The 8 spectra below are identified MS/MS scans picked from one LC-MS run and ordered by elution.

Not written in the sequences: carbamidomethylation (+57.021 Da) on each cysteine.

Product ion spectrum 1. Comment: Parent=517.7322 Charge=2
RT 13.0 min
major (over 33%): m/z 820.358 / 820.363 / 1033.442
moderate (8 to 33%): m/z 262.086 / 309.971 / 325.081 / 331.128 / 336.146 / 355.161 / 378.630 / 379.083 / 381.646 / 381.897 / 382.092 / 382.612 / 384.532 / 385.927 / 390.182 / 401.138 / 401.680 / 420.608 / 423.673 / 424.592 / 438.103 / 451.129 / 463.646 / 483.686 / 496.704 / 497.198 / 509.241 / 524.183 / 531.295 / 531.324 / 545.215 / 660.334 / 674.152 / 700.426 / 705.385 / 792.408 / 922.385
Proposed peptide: DVCENNGVK
Match confidence: 90%
Error: -0.0 ppm | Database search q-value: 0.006 | Taxon: Caulobacter vibrioides | Order not shown by the fragments: D1-V2, N5-K9
Labelled peaks:
| m/z | ion |
|---|---|
| 401.680 | y7-H2O++ |
| 531.295 | y5 |
| 660.334 | y6 |
| 820.363 | y7 |

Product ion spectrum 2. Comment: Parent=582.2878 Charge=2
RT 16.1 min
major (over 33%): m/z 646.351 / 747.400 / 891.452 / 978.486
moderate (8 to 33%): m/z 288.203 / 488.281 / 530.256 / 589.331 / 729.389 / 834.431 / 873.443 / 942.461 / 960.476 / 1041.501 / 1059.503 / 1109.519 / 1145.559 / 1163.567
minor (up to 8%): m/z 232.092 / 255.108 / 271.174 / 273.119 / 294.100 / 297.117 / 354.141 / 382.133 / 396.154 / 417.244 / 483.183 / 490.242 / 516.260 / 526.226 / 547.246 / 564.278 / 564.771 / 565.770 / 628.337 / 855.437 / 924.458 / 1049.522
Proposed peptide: NASGSTGTAELR
Match confidence: 99%
Error: +2.8 ppm | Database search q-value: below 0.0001 | Taxon: Caulobacter vibrioides | Order not shown by the fragments: L11-R12
Labelled peaks:
| m/z | ion |
|---|---|
| 232.092 | SGS internal |
| 255.108 | b3-H2O |
| 271.174 | y2-NH3 |
| 273.119 | b3 |
| 288.203 | y2 |
| 417.244 | y3 |
| 488.281 | y4 |
| 516.260 | y11-H2O++ |
| 589.331 | y5 |
| 628.337 | y6-H2O |
| 646.351 | y6 |
| 729.389 | y7-H2O |
| 747.400 | y7 |
| 834.431 | y8 |
| 873.443 | y9-H2O |
| 891.452 | y9 |
| 960.476 | y10-H2O |
| 978.486 | y10 |
| 1049.522 | y11 |
| 1163.567 | p |

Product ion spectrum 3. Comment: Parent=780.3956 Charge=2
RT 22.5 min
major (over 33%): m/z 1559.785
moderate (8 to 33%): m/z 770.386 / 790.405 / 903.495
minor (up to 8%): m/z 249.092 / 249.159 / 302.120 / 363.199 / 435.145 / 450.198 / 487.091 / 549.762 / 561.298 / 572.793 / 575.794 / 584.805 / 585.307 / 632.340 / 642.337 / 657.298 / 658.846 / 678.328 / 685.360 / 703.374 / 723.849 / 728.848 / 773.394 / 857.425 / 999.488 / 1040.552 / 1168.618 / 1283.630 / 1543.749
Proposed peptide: LYDQHLSAAPTSTR
Match confidence: 99%
Error: +1.7 ppm | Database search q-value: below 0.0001 | Taxon: Caulobacter vibrioides | Order not shown by the fragments: P10-T11, S12-R14
Labelled peaks:
| m/z | ion |
|---|---|
| 249.159 | a2 |
| 363.199 | y3 |
| 561.298 | y5 |
| 575.794 | y11-H2O++ |
| 584.805 | y11++ |
| 585.307 | y11++ M+1 |
| 632.340 | y6 |
| 657.298 | b5 |
| 685.360 | y7-H2O |
| 703.374 | y7 |
| 723.849 | y13++ |
| 770.386 | b6 |
| 773.394 | y8-NH3 |
| 790.405 | y8 |
| 857.425 | b7 |
| 903.495 | y9 |
| 999.488 | b9 |
| 1040.552 | y10 |
| 1168.618 | y11 |
| 1283.630 | y12 |
| 1559.785 | p |

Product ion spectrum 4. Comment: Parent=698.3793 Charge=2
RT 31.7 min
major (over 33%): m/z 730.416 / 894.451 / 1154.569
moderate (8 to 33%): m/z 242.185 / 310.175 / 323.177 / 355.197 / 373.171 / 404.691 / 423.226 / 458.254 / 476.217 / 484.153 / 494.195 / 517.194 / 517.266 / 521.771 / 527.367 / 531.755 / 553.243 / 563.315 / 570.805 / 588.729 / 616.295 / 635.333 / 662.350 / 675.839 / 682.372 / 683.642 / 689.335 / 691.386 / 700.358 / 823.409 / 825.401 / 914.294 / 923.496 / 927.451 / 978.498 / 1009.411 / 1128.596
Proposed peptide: KIPYAGYWQAAK
Match confidence: 90%
Error: +6.7 ppm | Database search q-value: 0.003 | Taxon: Caulobacter vibrioides | Order not shown by the fragments: K1-I2, P3-Y4, G6-K12
Labelled peaks:
| m/z | ion |
|---|---|
| 242.185 | b2 |
| 823.409 | y7 |
| 894.451 | y8 |
| 1154.569 | y10 |

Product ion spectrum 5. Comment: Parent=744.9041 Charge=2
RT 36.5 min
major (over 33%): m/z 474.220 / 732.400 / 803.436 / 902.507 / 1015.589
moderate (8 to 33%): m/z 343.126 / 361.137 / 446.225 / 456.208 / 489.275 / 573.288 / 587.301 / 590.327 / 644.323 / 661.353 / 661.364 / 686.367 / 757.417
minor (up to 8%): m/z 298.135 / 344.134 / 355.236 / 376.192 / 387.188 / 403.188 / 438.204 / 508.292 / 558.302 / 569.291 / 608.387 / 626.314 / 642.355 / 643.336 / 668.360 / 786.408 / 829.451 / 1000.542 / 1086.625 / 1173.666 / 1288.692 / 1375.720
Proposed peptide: ISDSAIVAAATLSNR
Match confidence: 99%
Error: -0.5 ppm | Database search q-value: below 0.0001 | Taxon: Caulobacter vibrioides | Order not shown by the fragments: S13-R15
Labelled peaks:
| m/z | ion |
|---|---|
| 298.135 | b3-H2O |
| 355.236 | AIVA internal |
| 361.137 | SDSA internal |
| 376.192 | y3 |
| 387.188 | DSAI internal |
| 403.188 | b4 |
| 446.225 | a5 |
| 456.208 | b5-H2O |
| 474.220 | b5 |
| 489.275 | y4 |
| 508.292 | y10++ |
| 569.291 | b6-H2O |
| 573.288 | y5-NH3 |
| 587.301 | b6 |
| 590.327 | y5 |
| 661.364 | y6 |
| 668.360 | b7-H2O |
| 686.367 | b7 |
| 732.400 | y7 |
| 757.417 | b8 |
| 786.408 | y8-NH3 |
| 803.436 | y8 |
| 902.507 | y9 |
| 1000.542 | b11 |
| 1015.589 | y10 |
| 1086.625 | y11 |
| 1173.666 | y12 |
| 1288.692 | y13 |
| 1375.720 | y14 |

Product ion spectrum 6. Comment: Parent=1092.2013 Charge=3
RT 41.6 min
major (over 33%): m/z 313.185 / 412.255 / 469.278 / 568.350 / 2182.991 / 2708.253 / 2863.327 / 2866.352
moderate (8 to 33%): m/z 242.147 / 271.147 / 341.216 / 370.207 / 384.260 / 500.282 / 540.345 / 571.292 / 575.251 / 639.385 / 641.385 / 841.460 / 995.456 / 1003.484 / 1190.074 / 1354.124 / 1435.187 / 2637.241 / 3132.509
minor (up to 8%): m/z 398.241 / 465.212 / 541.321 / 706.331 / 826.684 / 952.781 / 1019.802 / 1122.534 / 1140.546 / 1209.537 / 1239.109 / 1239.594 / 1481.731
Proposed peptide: AAVAVGVACVFIETHPDPDNAPSDGPNMVPVK
Match confidence: 90%
Error: +0.7 ppm | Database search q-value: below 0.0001 | Taxon: Caulobacter vibrioides | Order not shown by the fragments: C9-D24, G25-K32
Labelled peaks:
| m/z | ion |
|---|---|
| 242.147 | b3 |
| 313.185 | b4 |
| 341.216 | AVAV internal |
| 384.260 | a5 |
| 412.255 | b5 |
| 465.212 | ETHP internal |
| 469.278 | b6 |
| 568.350 | b7 |
| 639.385 | b8 |
| 841.460 | y8 |
| 1354.124 | y25++ |
| 1481.731 | y28++ |
| 2863.327 | y27 |
| 3132.509 | y30 |

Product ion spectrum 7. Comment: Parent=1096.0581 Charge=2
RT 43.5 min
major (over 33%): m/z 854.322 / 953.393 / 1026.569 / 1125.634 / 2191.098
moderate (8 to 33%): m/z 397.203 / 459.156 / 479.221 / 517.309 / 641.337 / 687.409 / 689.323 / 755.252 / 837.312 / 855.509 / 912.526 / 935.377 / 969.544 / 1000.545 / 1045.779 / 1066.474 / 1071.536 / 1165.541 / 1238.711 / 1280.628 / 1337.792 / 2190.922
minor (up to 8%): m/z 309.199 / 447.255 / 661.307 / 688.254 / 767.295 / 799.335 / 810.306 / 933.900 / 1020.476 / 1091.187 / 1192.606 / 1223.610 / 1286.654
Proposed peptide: ESMEYDVVIVGGGPAGLSAAIR
Match confidence: 90%
Error: +1.2 ppm | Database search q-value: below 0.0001 | Taxon: Caulobacter vibrioides | Order not shown by the fragments: E1-D6, P14-A15, G16-L17, S18-R22
Labelled peaks:
| m/z | ion |
|---|---|
| 459.156 | b4-H2O |
| 517.309 | y5 |
| 687.409 | y7 |
| 755.252 | b6 |
| 854.322 | b7 |
| 855.509 | y9 |
| 912.526 | y10 |
| 935.377 | b8-H2O |
| 953.393 | b8 |
| 969.544 | y11 |
| 1026.569 | y12 |
| 1066.474 | b9 |
| 1125.634 | y13 |
| 1165.541 | b10 |
| 1238.711 | y14 |
| 1337.792 | y15 |
| 2191.098 | p |

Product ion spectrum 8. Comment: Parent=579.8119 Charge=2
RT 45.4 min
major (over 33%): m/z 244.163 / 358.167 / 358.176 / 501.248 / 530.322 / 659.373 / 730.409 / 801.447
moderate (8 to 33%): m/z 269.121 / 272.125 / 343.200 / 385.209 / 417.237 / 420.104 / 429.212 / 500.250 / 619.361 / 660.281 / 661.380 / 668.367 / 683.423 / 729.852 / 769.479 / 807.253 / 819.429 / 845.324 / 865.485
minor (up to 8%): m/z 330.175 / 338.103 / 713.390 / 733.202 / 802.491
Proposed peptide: (pyro)-QFVAAELIER
Match confidence: 90%
Error: +1.0 ppm | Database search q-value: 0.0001 | Taxon: Caulobacter vibrioides | Order not shown by the fragments: Q1-V3, E6-R10
Labelled peaks:
| m/z | ion |
|---|---|
| 272.125 | AAE internal |
| 358.176 | b3 |
| 385.209 | AAEL internal |
| 429.212 | b4 |
| 500.250 | b5 |
| 659.373 | y5 |
| 730.409 | y6 |
| 801.447 | y7 |

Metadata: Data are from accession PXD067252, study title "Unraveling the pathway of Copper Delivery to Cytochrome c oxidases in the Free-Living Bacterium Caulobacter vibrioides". Sample origin: Caulobacter vibrioides NA1000. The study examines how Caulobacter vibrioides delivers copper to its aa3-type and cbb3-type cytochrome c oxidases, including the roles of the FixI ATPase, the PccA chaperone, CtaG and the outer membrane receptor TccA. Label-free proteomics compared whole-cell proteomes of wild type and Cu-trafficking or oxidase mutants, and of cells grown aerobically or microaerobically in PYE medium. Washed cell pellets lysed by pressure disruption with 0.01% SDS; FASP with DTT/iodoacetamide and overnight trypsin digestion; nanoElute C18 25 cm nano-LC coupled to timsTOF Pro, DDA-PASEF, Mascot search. The digesting enzyme was trypsin. Instrument = timsTOF Pro.